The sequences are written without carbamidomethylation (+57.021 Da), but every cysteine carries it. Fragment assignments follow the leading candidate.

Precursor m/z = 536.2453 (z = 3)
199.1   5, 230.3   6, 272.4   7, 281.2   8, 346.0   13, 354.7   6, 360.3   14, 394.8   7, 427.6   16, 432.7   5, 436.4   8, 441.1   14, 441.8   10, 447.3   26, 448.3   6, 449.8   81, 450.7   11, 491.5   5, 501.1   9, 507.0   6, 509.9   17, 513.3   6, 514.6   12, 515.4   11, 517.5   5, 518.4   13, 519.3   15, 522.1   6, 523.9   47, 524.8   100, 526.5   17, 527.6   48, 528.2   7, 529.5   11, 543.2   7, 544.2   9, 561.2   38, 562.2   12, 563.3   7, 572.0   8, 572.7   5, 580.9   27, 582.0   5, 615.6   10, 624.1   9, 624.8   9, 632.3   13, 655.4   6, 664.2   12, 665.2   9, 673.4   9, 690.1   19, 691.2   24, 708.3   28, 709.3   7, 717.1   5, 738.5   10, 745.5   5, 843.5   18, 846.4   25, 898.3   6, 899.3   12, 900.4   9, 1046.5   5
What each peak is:
y3: 360.3
y4: 447.3
y5: 561.2
y5 2+: 281.2
y6: 708.3
y6 2+: 354.7
y10 2+: 519.3
y14 2+: 738.5
b4: 513.3
b9: 899.3
b9 2+: 449.8
b10: 1046.5
b10 2+: 523.9
b11 2+: 580.9
b14 2+: 717.1
y5-NH3: 544.2
b11-H2O 2+: 572.0
y4 iso1: 448.3
y5 iso1: 562.2
y6 iso1: 709.3
Putative peptide: MMLHGGGSQFNSANR [near certain]
Chemical formula: C65H103N23O21S2
Intensity explained: 39%
Backbone bonds with an ion: 8 of 14
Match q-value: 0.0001
Measured neutral mass: 1605.714 Da
Order not fixed by the main ion series: M2-H4, G6-Q9, A13-N14

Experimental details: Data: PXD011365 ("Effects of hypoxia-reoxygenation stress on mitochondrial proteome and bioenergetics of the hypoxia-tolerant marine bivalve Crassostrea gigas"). Sample organism: Magallana gigas. Proteolysis: trypsin. Expect fragment mass errors of up to 0.5 m/z.